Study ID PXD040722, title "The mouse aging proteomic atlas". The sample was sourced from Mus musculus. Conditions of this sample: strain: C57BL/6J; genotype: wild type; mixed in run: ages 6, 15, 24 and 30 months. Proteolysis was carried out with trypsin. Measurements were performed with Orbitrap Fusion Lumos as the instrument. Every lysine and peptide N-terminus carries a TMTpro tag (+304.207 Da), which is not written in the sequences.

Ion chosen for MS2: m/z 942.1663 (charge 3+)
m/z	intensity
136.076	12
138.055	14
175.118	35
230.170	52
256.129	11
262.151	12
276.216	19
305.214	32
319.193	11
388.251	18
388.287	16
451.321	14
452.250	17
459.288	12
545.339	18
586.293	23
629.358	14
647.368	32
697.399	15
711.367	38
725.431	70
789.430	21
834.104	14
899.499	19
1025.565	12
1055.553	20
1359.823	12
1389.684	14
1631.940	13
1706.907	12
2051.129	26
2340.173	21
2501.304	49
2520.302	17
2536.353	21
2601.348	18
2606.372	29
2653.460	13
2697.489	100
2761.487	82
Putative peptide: M[+15.9949]ASTPASYGNTTTKPM[+15.9949]GLLSR (90%)
Molecular formula: C108[13C]14H204N28[15N]4O39S2
Mass error: +0.5 ppm
Explained intensity: 32%
Bond coverage: 6 of 20
Source protein: Sec1 family domain-containing protein 1 (Scfd1, Q8BRF7)
Protein positions: 499-519
Neutral mass: 2823.477 Da
Order not shown by the fragments: A2-T4, P5-K14, P15-M16, G17-L19
Interpreted peaks: {"y_1": 175.118, "y_2": 262.151, "y_5": 545.339, "y_7": 789.430, "b_1": 452.250, "b_4": 711.367, "y_7-CH4SO": 725.431, "y_10-CH4SO": 1359.823, "y_13-CH4SO": 1631.940, "b_2-CH4SO": 459.288, "b_4-CH4SO": 647.368, "Y immonium": 136.076, "intact tag": 305.214}